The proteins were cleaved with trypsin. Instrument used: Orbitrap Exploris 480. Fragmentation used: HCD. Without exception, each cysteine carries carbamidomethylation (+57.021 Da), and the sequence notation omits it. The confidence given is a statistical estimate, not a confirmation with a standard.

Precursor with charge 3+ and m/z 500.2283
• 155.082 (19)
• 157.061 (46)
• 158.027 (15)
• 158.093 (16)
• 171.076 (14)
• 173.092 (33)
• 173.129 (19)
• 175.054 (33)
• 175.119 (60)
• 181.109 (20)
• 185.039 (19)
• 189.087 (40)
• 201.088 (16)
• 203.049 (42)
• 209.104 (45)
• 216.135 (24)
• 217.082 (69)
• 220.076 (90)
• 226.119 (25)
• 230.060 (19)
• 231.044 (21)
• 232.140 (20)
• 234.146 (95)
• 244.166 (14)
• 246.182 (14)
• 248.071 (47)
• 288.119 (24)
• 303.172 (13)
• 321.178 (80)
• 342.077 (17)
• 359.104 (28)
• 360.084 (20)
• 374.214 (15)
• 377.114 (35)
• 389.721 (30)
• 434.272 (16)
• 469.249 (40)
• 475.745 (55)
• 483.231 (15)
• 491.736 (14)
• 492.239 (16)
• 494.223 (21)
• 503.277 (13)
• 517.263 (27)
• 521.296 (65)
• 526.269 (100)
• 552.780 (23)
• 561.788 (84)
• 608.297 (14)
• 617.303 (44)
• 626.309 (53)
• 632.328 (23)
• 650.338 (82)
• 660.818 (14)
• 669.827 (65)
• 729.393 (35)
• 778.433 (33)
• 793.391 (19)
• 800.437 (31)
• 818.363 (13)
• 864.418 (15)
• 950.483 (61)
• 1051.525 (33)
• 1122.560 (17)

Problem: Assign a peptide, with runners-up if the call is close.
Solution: CSEATGDKESLSSK
Estimated confidence: high

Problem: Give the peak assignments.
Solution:
155.082 int. AT-H2O
173.092 int. AT
189.087 int. SE-CO
201.088 int. EA
216.135 y2-H2O
217.082 int. SE
220.076 a2
230.060 b2-H2O
234.146 y2
248.071 b2
288.119 int. SEA
321.178 y3
359.104 b3-H2O
377.114 b3
389.721 y7++
475.745 y9++
494.223 prec-H2O+++
517.263 y10-H2O++
521.296 y5
526.269 y10++
552.780 y11-H2O++
561.788 y11++
617.303 y12-H2O++
626.309 y12++
632.328 y6-H2O
650.338 y6
660.818 y13-H2O++
669.827 y13++
778.433 y7
950.483 y9
1051.525 y10
1122.560 y11

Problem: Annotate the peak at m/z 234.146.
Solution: The signal at m/z 234.146 is annotated y2: the last 2 residues (SK), charge 1+.